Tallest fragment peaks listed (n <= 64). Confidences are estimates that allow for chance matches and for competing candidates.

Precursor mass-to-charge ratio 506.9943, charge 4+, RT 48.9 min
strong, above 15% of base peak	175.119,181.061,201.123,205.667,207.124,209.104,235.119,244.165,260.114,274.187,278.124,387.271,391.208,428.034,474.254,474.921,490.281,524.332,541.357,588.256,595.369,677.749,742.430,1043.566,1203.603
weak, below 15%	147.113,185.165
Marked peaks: y1 175.119, y4 524.332, b2 209.104, y5 595.369, b4-H3PO4 391.208, PH internal 235.119, b5-H3PO4 490.281, y3 387.271, b5 588.256, y10 1203.603, b3-H3PO4 278.124, y9 1043.566, PH-CO internal 207.124, y6 742.430, y2 274.187
Peptide matches:
1. HAS[+79.9663]IVPHC[+57.0215]AETFAHLVR (prob. 99%)
Elemental formula: C86H134N27O26PS; Monoisotopic mass: 2023.9452 Da; Precursor mass error: +1.4 ppm; Share of listed intensity explained: 68%; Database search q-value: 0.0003; Measured neutral mass: 2023.948 Da

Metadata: The sample was obtained from Klebsiella pneumoniae. Sample details: extract: phosphopeptide enrichment. Protease: trypsin. Data were collected on TripleTOF 5600.